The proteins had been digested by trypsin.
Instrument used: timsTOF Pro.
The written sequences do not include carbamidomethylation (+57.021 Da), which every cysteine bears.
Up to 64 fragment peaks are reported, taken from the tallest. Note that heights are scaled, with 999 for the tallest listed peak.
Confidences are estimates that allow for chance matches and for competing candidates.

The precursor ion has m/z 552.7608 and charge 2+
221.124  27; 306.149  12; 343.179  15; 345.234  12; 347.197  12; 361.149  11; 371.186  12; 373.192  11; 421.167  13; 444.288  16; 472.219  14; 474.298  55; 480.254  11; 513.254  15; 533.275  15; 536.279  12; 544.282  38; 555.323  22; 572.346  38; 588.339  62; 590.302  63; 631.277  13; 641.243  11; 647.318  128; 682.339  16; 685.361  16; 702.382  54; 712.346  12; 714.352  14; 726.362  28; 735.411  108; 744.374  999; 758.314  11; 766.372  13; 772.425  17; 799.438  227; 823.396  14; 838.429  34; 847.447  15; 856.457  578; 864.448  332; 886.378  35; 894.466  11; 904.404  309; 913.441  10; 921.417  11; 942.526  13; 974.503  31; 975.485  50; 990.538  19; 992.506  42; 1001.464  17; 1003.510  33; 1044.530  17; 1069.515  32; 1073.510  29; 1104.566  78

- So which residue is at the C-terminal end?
  Arginine, R.

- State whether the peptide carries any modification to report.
  Modifications to report: none.

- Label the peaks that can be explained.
  347.197 y3, 533.275 y4, 590.302 y5, 647.318 y6, 744.374 y7, 904.404 y8, 361.149 b3, 758.314 b7, 726.362 y7-H2O, 886.378 y8-H2O

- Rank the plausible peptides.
  #1 SLCPGGWTAR [99%]
Likely also present: TFGPNNSVLR/2 at m/z 552.79, with 474.298 y4, 588.339 y5, 631.277 b6, 702.382 y6, 856.457 y8